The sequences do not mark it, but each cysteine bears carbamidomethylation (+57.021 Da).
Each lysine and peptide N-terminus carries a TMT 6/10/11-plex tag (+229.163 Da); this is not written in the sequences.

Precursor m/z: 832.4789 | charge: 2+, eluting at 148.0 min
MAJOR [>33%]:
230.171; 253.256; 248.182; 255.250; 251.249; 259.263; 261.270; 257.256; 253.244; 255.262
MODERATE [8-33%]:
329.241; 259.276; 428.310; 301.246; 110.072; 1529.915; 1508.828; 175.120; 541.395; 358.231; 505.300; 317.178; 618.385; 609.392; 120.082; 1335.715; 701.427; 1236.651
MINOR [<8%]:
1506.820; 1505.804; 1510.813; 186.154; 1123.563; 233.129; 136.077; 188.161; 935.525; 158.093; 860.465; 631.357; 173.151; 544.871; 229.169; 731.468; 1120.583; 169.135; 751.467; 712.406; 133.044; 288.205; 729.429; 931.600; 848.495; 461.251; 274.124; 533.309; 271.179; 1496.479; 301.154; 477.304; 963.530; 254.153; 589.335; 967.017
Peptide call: VVLCFSPVGSTLR, probability 99%
PTMs: only the fixed ones; Elemental formula: C72[13C]4H127N18[15N]O20S; Bonds covered: 9 of 12; Residues whose order the peaks leave open: P7-V8, G9-T11
Assigned peaks:
mz,ion
120.08,Imm-F
133.04,Imm-C(cam)
158.09,y1-17
175.12,y1
230.17,tag ion
271.18,y2-17
288.21,y2
301.25,a1
329.24,b1
428.31,b2
533.31,y5
541.40,b3
701.43,b4
712.41,y7-17
729.43,y7
848.50,b5
935.53,b6
963.53,y9
1123.56,y10
1236.65,y11
1335.72,y12

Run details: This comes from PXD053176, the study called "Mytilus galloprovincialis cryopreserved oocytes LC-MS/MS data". Biological source: Mytilus galloprovincialis. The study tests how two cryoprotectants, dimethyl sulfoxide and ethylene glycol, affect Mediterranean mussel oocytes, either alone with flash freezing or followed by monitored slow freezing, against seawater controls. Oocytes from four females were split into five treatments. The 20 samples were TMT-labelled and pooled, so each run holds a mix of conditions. Enzyme: trypsin. Measurements were performed with LTQ Orbitrap Elite as the instrument.